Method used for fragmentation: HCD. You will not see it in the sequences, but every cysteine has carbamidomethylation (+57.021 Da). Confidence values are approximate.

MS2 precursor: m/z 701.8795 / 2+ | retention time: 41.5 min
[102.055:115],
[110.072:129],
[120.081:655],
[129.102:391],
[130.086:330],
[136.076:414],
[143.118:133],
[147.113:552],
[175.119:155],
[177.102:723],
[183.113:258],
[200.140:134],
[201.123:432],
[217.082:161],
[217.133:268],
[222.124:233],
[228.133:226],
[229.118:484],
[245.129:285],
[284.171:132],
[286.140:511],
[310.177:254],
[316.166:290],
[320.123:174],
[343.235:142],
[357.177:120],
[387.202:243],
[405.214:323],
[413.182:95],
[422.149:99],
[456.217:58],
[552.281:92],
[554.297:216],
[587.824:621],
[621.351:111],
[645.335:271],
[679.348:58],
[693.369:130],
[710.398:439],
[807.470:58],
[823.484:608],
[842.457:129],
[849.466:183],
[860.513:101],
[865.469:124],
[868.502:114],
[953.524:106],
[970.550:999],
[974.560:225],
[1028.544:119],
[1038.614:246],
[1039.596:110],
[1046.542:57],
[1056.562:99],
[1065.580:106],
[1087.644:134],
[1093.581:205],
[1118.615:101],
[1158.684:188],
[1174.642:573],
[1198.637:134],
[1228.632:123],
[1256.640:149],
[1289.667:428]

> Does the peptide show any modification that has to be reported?
No reportable modification.

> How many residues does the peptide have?
It contains 11 residues.

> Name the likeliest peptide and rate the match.
1. LDGFFIRPFYK	0.99

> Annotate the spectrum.
y(1) (147.113); y(2) (310.177); y(4) (554.297); y(5) (710.398); y(6) (823.484); y(7) (970.550); y(9) (1174.642); y(9)²⁺ (587.824); y(10) (1289.667); y(10)²⁺ (645.335); b(2) (229.118); b(3) (286.140); b(7) (849.466); b(9) (1093.581); b(10) (1256.640); y(1)-H2O (129.102); y(1)-NH3 (130.086); y(7)-NH3 (953.524); a(2) (201.123); int. PF-CO (217.133); int. PF (245.129); int. DGF (320.123); immonium F (120.081); immonium Y (136.076)

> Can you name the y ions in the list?
y1, y2, y4, y5, y6, y7, y9 and y10.

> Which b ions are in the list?
b2, b3, b7, b9 and b10.

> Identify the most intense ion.
m/z 970.550, ion y(7), the last 7 residues (FIRPFYK), charge 1+.

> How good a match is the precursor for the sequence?
Referenced to the computed m/z of 701.8795, the error is 0.0 ppm.